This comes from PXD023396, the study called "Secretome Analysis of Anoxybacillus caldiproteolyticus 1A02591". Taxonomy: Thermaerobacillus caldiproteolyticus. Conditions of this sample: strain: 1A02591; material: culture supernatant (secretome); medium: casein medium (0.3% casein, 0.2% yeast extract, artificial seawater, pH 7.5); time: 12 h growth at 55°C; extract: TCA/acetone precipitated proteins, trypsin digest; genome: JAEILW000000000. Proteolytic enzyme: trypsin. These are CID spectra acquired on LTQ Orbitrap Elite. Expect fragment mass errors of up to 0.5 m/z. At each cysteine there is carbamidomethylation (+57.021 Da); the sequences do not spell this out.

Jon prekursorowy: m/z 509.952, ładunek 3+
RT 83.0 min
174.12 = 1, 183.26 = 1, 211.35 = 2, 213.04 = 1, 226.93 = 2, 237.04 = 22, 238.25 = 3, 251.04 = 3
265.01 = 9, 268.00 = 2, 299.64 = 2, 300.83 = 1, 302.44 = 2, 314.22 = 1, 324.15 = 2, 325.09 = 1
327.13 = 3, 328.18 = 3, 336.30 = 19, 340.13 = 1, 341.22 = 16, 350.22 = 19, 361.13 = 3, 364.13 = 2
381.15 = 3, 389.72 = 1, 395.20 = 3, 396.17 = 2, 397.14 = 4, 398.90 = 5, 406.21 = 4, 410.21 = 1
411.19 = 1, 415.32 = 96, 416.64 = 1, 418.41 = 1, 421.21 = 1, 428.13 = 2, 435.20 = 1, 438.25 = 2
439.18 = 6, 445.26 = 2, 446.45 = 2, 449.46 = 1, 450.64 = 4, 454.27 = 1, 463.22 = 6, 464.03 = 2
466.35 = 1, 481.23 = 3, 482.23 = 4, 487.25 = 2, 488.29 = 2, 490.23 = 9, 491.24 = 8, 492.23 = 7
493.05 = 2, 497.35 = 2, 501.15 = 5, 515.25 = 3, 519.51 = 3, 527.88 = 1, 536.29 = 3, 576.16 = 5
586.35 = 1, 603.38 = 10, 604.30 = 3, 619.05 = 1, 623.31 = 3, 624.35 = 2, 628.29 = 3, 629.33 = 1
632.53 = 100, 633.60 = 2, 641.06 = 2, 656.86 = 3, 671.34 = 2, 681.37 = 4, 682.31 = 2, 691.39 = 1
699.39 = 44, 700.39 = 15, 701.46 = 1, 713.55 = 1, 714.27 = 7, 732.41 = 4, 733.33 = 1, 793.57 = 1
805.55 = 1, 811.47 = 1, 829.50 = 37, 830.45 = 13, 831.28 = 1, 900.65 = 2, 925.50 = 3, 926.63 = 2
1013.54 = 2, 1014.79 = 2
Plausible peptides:
#1 TYLHLAPELELTK, 99%
Modified residues: none; Share of listed intensity explained: 70%; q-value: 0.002; Protein's organism: Thermaerobacillus caldiproteolyticus; Cleavage: one end was not made by the enzyme
Peak labels:
* 632.53 = y11^2
* 415.32 = y7^2
* 699.39 = b6
* 829.50 = y7
* 237.04 = a2
* 350.22 = a3 or b6^2
* 341.22 = b6-18^2
* 700.39 = b6 isotope
* 830.45 = y7 isotope
* 603.38 = y5
* 490.23 = y4
* 265.01 = b2
* 463.22 = b8^2
* 398.90 = b7^2
* 732.41 = y6
* 681.37 = b6-18
* 925.50 = b8
* 604.30 = y5 isotope
* 628.29 = b5
* 515.25 = b4
* 926.63 = b8 isotope
* 1013.54 = y9
* 682.31 = b6-18 isotope
* 629.33 = b5 isotope
* 733.33 = y6 isotope